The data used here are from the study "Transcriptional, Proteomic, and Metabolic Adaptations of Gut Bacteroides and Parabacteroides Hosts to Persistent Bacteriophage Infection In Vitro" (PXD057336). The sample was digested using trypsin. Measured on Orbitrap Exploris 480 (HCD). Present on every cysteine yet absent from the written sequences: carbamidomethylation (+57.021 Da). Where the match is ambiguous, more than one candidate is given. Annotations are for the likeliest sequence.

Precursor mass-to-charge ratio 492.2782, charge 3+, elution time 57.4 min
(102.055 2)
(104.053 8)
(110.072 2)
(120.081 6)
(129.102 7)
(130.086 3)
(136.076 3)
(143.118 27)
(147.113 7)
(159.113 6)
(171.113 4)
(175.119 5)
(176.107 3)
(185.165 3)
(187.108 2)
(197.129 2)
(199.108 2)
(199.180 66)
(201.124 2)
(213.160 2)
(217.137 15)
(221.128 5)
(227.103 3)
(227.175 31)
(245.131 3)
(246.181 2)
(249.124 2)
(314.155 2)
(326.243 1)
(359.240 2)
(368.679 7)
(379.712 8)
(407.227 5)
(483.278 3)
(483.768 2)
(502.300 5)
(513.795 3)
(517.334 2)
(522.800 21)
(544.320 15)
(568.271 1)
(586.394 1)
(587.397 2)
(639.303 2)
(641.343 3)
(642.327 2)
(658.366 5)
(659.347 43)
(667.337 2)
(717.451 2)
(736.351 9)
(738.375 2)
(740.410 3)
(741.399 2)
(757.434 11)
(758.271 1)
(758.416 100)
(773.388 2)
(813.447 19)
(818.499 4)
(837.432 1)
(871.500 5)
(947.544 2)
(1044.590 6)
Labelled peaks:
immonium E 102.055
immonium M 104.053
y1-H2O 129.102
y1-NH3 130.086
y1 147.113
a2 217.137
b2 245.131
b3-H2O 314.155
y9-H2O^2 513.795
y4 517.334
y9^2 522.800
y6 717.451
y7 818.499
y8 947.544
y9 1044.590
Putative peptide: MLSVPETTVIKEK (0.90)
Theoretical neutral mass: 1473.8113 Da; Matched intensity: 17%; Cleavages seen: 7 of 12; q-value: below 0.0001; Order not shown by the fragments: M1-L2, S3-V4, T8-V9, I10-E12
Another precursor seems to contribute: LIVNGQAIR, 2+, precursor 492.30. Ions: y1 175.119, b2 227.175, b3 326.243, y3 359.240, y5 544.320, y6 658.366, y7 757.434